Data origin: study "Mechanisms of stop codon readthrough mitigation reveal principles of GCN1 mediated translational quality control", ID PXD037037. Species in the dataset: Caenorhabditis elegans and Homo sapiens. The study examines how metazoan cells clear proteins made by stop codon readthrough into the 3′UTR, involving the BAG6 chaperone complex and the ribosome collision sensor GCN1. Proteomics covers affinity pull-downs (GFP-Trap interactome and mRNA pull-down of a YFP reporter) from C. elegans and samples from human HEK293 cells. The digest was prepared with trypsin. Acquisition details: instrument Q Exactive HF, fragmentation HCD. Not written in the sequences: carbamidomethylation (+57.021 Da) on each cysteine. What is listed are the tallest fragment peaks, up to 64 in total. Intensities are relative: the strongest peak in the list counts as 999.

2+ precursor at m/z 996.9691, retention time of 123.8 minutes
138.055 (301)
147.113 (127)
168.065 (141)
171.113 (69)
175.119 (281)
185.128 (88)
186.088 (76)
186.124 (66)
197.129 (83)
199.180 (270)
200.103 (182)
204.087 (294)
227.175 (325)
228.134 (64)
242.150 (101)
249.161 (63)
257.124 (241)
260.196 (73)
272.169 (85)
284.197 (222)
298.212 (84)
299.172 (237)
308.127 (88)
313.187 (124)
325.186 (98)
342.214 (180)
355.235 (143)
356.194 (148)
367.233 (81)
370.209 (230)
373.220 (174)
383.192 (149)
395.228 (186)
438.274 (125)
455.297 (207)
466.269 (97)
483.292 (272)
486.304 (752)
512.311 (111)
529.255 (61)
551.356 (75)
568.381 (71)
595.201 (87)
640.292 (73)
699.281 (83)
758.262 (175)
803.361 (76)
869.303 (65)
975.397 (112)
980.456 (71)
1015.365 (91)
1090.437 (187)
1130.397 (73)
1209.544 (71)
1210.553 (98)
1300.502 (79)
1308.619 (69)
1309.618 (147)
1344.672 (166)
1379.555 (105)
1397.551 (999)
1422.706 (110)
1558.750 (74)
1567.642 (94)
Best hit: unknown
Observed mass: 1991.924 Da